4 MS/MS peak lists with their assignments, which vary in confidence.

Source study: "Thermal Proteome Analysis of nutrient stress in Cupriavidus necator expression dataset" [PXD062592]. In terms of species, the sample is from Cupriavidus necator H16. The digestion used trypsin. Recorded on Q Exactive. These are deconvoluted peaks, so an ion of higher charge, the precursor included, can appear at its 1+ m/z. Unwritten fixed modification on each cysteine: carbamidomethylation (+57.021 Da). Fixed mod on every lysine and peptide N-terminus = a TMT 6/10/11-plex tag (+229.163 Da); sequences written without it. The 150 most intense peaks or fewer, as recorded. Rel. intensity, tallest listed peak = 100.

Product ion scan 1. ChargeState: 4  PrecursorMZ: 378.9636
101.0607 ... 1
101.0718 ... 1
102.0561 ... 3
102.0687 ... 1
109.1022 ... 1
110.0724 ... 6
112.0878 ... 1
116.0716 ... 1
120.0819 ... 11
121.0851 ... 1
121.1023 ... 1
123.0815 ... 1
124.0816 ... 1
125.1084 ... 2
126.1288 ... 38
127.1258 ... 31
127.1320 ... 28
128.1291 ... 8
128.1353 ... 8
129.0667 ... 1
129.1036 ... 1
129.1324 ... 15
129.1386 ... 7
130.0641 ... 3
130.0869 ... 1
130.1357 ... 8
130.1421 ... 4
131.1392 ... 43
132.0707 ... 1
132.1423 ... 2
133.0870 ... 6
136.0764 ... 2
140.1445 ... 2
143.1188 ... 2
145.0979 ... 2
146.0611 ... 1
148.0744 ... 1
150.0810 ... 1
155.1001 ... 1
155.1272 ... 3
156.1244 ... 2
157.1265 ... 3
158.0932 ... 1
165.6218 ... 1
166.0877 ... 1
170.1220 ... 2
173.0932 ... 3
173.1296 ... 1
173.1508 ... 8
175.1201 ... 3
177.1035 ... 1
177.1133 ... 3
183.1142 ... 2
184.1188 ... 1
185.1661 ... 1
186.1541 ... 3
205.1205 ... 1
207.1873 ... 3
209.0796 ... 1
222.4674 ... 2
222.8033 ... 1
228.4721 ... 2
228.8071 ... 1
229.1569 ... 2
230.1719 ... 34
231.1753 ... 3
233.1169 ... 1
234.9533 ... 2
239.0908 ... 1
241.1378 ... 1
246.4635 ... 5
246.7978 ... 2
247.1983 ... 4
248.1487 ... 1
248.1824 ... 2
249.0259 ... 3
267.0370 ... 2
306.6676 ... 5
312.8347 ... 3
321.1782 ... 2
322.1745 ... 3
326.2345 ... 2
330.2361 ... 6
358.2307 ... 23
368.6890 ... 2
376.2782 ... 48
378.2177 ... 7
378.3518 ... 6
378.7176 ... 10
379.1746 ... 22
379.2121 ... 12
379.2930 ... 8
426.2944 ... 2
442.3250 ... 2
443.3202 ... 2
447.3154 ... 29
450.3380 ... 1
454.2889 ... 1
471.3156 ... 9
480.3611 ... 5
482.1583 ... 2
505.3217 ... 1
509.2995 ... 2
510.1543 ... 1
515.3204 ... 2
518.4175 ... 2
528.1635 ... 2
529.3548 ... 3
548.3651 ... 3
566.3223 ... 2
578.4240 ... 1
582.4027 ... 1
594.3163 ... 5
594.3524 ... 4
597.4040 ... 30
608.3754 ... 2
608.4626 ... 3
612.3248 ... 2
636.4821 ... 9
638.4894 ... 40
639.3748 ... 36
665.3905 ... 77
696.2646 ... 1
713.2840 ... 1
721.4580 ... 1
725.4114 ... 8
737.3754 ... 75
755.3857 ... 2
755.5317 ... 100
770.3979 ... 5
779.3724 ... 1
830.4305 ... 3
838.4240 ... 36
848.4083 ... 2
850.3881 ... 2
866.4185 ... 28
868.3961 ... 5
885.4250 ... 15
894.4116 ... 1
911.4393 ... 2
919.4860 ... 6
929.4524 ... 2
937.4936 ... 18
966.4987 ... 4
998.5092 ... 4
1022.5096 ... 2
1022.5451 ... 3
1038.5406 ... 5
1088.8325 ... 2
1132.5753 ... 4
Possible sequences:
1. QLIDEVTAK + a calcium ion in place of two protons (+37.947 Da) (site open) | 90%
Observed mass: 1511.825 Da
Ion assignments: 101.0718 [immonium Q], 102.0561 [immonium E], 126.1288 [tag reporter], 127.1258 [tag reporter], 127.1320 [tag reporter], 128.1291 [tag reporter], 128.1353 [tag reporter], 129.1324 [tag reporter], 129.1386 [tag reporter], 130.1357 [tag reporter], 130.1421 [tag reporter], 131.1392 [tag reporter], 132.1423 [tag reporter M+1], 230.1719 [intact tag], 231.1753 [intact tag M+1], 233.1169 [y_6⁴⁺], 330.2361 [a_1], 358.2307 [b_1], 376.2782 [y_1], 443.3202 [a_2], 447.3154 [y_2], 454.2889 [b_2-NH3], 471.3156 [b_2], 548.3651 [y_3], 737.3754 [b_4], 838.4240 [a_5], 848.4083 [b_5-H2O], 866.4185 [b_5], 911.4393 [y_6-H2O], 929.4524 [y_6]

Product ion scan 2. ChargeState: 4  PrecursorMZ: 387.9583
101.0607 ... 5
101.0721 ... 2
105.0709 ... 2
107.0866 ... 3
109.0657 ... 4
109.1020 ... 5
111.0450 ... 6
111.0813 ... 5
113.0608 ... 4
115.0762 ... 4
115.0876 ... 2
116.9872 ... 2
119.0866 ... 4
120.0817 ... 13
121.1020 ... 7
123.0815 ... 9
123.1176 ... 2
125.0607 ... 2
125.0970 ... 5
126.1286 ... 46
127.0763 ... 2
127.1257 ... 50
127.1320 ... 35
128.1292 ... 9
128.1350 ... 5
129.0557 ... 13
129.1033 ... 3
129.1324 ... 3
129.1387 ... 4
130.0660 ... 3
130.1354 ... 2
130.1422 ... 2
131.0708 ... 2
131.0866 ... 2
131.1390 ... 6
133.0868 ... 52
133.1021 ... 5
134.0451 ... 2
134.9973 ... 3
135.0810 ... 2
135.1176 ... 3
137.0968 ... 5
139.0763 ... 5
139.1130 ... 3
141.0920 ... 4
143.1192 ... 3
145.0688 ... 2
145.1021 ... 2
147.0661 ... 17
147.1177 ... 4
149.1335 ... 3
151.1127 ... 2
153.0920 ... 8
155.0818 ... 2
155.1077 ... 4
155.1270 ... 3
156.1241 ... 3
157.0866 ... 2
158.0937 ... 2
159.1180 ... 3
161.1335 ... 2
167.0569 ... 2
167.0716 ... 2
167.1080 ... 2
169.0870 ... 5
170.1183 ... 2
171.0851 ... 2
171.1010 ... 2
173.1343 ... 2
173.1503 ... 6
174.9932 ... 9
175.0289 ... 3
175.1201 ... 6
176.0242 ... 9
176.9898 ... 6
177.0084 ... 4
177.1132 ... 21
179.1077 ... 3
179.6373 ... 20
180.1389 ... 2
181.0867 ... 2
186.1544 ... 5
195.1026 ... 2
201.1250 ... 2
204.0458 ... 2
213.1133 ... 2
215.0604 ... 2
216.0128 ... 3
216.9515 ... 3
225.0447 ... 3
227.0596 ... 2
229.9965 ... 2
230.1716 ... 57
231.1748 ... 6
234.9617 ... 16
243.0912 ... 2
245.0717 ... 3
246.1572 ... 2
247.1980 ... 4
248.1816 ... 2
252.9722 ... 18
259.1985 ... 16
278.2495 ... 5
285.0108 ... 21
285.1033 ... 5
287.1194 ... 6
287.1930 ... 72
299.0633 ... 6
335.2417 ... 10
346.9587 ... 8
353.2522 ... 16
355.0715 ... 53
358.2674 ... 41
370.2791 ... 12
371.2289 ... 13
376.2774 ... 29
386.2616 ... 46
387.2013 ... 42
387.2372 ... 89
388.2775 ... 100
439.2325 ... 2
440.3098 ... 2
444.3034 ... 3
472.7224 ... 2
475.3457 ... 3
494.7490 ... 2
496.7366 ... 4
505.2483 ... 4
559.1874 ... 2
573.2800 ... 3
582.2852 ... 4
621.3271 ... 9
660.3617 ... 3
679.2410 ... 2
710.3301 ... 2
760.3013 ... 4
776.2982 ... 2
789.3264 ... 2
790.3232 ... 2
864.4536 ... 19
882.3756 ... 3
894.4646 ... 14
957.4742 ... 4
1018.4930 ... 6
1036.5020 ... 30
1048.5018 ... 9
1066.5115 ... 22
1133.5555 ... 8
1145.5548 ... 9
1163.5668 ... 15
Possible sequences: unknown
Observed mass: 1547.804 Da

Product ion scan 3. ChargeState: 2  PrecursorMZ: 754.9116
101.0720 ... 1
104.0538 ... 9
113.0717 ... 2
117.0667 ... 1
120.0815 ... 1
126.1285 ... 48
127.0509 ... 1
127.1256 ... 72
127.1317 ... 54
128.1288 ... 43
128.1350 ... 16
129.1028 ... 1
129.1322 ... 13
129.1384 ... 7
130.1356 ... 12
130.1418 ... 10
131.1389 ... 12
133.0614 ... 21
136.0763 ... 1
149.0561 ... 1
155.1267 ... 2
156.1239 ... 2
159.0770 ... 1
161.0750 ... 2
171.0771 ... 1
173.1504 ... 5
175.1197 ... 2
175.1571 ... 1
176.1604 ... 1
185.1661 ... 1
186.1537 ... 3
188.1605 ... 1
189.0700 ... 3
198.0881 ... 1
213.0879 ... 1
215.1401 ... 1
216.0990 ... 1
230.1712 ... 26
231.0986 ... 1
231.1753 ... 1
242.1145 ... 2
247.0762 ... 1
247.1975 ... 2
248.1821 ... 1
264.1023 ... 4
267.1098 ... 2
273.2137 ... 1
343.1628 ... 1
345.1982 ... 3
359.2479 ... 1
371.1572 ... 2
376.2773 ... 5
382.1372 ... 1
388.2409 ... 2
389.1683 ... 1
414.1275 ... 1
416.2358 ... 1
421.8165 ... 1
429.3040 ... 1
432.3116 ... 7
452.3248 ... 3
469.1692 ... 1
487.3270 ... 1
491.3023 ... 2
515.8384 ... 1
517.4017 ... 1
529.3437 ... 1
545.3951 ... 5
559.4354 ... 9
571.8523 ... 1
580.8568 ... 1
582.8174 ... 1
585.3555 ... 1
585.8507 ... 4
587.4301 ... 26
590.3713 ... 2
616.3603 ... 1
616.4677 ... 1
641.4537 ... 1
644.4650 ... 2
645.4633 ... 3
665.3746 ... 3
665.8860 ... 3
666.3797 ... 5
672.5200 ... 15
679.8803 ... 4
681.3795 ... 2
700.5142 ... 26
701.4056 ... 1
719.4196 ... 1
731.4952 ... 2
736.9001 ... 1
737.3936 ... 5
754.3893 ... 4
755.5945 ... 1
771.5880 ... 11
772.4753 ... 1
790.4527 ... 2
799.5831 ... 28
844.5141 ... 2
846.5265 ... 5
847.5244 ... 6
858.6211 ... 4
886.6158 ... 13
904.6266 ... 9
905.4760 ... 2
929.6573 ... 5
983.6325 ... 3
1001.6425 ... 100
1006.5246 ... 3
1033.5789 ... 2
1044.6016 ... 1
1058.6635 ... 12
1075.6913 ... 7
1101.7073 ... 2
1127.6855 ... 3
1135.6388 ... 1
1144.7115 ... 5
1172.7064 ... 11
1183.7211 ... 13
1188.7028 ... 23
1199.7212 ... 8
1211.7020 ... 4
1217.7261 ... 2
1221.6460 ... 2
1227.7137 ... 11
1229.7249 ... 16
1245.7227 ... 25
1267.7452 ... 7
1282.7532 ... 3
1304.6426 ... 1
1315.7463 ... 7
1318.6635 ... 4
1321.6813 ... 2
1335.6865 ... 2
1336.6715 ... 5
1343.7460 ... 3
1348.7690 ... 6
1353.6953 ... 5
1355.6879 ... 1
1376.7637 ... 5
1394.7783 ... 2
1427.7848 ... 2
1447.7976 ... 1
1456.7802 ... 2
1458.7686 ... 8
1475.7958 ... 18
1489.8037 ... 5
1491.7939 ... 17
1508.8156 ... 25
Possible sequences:
1. KIVSDGNGM[Oxidation]N | 99%
PTMs: oxidation on M9; Calculated monoisotopic mass: 1507.8070 Da; Share of listed intensity explained: 64%; Cleavages seen: 9 of 9; Observed mass: 1507.809 Da; Stretches of unproven order: none
Ion assignments: 104.0538 [immonium M], 126.1285 [tag reporter], 127.1256 [tag reporter], 127.1317 [tag reporter], 128.1288 [tag reporter], 128.1350 [tag reporter], 129.1322 [tag reporter], 129.1384 [tag reporter], 130.1356 [tag reporter], 130.1418 [tag reporter], 131.1389 [tag reporter], 133.0614 [y_1], 216.0990 [y_2-CH4SO], 230.1712 [intact tag], 231.1753 [intact tag M+1], 559.4354 [a_1], 587.4301 [b_1], 672.5200 [a_2], 679.8803 [b_9-H2O²⁺], 700.5142 [b_2], 771.5880 [a_3], 799.5831 [b_3], 858.6211 [a_4], 886.6158 [b_4], 983.6325 [b_5-H2O], 1001.6425 [b_5], 1058.6635 [b_6], 1144.7115 [a_7], 1172.7064 [b_7], 1229.7249 [b_8], 1348.7690 [a_9], 1376.7637 [b_9], 1508.8156 [prec]

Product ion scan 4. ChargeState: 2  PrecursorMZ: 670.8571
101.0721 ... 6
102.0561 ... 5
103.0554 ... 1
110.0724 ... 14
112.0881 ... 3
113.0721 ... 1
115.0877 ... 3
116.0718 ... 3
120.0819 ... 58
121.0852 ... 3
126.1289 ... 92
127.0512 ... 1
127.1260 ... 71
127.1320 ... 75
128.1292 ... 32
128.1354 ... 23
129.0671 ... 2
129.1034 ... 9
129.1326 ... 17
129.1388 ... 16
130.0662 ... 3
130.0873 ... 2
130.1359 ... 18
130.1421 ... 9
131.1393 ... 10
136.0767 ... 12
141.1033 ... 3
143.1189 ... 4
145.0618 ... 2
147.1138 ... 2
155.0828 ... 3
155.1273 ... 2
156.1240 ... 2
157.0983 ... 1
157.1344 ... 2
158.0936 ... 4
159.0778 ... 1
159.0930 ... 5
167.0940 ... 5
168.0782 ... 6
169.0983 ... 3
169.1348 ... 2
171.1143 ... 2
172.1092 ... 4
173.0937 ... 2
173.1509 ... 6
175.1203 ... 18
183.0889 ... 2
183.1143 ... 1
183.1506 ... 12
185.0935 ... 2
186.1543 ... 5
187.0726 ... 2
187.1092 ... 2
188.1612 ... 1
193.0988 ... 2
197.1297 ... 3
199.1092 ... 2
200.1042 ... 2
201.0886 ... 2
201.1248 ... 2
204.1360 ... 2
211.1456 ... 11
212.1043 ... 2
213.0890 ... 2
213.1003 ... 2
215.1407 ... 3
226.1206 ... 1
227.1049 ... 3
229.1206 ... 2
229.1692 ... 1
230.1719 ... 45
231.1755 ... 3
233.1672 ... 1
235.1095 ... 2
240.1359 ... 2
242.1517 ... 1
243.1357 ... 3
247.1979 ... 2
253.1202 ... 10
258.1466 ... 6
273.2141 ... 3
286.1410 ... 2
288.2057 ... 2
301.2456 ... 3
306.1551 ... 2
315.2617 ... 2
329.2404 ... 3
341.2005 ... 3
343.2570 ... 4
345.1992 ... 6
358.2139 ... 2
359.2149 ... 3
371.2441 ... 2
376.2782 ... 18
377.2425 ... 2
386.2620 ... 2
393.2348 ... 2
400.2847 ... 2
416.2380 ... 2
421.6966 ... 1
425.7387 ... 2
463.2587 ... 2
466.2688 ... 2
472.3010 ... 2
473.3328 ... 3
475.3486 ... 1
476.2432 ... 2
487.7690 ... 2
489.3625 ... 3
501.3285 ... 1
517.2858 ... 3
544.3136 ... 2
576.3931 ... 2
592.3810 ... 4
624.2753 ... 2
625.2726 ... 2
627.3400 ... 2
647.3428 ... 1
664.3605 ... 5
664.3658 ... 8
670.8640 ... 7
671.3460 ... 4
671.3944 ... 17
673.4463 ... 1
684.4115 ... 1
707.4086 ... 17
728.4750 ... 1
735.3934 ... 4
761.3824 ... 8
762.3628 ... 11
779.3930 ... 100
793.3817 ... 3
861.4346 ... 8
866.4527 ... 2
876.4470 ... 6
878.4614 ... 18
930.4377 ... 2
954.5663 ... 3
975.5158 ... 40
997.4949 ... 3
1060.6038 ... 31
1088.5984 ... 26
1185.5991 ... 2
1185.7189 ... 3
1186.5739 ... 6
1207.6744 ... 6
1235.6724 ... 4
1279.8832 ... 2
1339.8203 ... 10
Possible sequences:
1. YRDDVPLFS | 95%
PTMs: only the fixed ones; Calculated monoisotopic mass: 1339.6975 Da; Share of listed intensity explained: 68%; Cleavages seen: 7 of 8; Observed mass: 1339.700 Da; Stretches of unproven order: R2-D3
Ion assignments: 112.0881 [immonium R-NH3], 120.0819 [immonium F], 121.0852 [immonium F M+1], 126.1289 [tag reporter], 127.1260 [tag reporter], 127.1320 [tag reporter], 128.1292 [tag reporter], 128.1354 [tag reporter], 129.1326 [tag reporter], 129.1388 [tag reporter], 130.1359 [tag reporter], 130.1421 [tag reporter], 131.1393 [tag reporter], 136.0767 [immonium Y], 169.1348 [internal VP-CO], 183.1506 [internal PL-CO], 197.1297 [internal VP], 211.1456 [internal PL], 230.1719 [intact tag], 231.1755 [intact tag M+1], 235.1095 [y_2-H2O], 253.1202 [y_2], 358.2139 [internal PLF], 393.2348 [b_1], 463.2587 [y_4], 544.3136 [y_5-H2O], 647.3428 [b_3-NH3], 664.3605 [b_3], 670.8640 [prec²⁺], 761.3824 [b_4-H2O], 762.3628 [b_4-NH3], 779.3930 [b_4], 861.4346 [b_5-NH3], 878.4614 [b_5], 975.5158 [b_6], 1060.6038 [a_7], 1088.5984 [b_7], 1207.6744 [a_8], 1235.6724 [b_8]